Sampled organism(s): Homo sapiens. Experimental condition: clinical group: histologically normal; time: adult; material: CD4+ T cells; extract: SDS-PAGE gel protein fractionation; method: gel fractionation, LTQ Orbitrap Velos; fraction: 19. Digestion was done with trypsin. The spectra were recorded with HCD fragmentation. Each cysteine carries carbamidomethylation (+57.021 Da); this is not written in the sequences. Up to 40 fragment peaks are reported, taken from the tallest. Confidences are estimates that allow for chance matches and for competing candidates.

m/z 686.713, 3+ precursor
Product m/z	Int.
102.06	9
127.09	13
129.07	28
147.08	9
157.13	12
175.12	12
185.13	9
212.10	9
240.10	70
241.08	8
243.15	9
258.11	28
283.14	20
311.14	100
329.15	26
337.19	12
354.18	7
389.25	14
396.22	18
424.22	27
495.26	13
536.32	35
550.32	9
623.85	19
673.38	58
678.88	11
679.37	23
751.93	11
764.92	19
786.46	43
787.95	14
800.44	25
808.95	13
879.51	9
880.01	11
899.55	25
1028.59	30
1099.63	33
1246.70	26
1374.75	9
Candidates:
* EQALAK[Carbamyl]QFAEILHFTLR [99%]
Calculated mass: 2057.1058 Da; Cleavages seen: 13 of 16; Organism: Homo sapiens; Order taken from the database: E1-Q2, A5-K6, T15-L16
Fragment annotation: a1+ at 102.06, int(AL-CO) at 157.13, y1+ at 175.12, int(AL) at 185.13, b2-H2O+ at 240.10, b2-NH3+ at 241.08, int(AK[Carbamyl]) at 243.15, b2+ at 258.11, b3-H2O+ at 311.14, b3+ at 329.15, y5++ at 337.19, y3+ at 389.25, b4-H2O+ at 424.22, b5-H2O+ at 495.26, y4+ at 536.32, y9++ at 550.32, y10++ at 623.85, y5+ at 673.38, y11-H2O++ at 678.88, y11-NH3++ at 679.37, y12-NH3++ at 764.92, y6+ at 786.46, y13-NH3++ at 800.44, y13++ at 808.95, y7+ at 899.55, y8+ at 1028.59, y9+ at 1099.63, y10+ at 1246.70, y11+ at 1374.75